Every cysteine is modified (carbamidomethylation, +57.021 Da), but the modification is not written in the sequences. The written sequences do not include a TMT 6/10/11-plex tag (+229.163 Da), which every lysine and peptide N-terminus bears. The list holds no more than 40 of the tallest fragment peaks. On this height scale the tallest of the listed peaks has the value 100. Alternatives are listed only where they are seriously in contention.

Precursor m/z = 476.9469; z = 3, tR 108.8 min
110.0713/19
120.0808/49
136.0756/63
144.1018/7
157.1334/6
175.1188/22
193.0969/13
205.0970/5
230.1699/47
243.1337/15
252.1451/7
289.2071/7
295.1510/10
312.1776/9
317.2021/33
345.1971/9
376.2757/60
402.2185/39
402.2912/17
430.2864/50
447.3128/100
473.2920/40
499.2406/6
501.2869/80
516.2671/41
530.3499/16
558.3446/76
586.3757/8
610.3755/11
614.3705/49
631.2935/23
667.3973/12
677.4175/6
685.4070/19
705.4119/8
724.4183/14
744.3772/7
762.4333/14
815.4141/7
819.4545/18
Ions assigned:
ion	m/z
y2	447.3128
b3	558.3446
immonium Y	136.0756
y1	376.2757
b2	430.2864
immonium F	120.0808
whole tag	230.1699
b1	317.2021
b6	819.4545
a2	402.2912
a3	530.3499
b5	762.4333
y5	724.4183
y4	667.3973
y3	610.3755
b4	705.4119
a1	289.2071
a4	677.4175
FG internal	205.0970
Best candidate: SLQFGGYAK
Certainty: 0.99
Calculated monoisotopic mass: 1427.8178 Da | Matched intensity: 58% | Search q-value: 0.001 | Specificity: one end was not made by the enzyme | Stretches of unproven order: none

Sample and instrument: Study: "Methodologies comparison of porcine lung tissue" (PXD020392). The specimen is from Sus scrofa domesticus. Experimental condition: material: lung tissue; tmt mix: control and hydrogen sulfide inhalation lung samples; fraction: fraction 4. Enzymatic digestion was performed using trypsin. For these measurements the instrument was Orbitrap Fusion Lumos and fragmentation was done by HCD.